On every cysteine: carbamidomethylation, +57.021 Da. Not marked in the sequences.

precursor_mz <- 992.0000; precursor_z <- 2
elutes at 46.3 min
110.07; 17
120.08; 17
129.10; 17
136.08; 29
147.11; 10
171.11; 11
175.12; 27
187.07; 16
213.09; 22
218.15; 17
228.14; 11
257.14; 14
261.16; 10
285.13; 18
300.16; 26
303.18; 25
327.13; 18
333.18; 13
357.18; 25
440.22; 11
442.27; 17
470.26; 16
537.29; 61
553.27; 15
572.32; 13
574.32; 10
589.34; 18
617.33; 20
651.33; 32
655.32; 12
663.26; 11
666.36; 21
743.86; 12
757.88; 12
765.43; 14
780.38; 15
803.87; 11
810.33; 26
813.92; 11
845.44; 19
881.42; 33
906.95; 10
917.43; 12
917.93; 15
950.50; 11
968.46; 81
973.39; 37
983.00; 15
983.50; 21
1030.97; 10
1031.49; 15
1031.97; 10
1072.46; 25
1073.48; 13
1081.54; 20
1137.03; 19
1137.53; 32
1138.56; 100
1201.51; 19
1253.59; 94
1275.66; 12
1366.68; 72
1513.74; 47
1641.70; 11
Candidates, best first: {"GLGELFLDGLSTENPHGAR": "very strong"}
Mods: none | Taxon: Homo sapiens
Peak identities: {"110.07": "imm(H)", "120.08": "imm(F)", "171.11": "b2", "175.12": "y1", "187.07": "int. GE", "228.14": "b3", "261.16": "int. LF", "300.16": "int. LGE", "303.18": "y3", "357.18": "b4", "442.27": "a5", "470.26": "b5", "537.29": "y5", "589.34": "a6", "617.33": "b6", "651.33": "y6", "780.38": "y7", "813.92": "y15++", "845.44": "b8", "881.42": "y8", "906.95": "y17++", "968.46": "y9", "983.00": "prec-H2O++", "983.50": "prec-H2O++ M+1", "1081.54": "y10", "1138.56": "y11", "1253.59": "y12", "1366.68": "y13", "1513.74": "y14"}

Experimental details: The sample originates from Homo sapiens. Method used for fragmentation: HCD.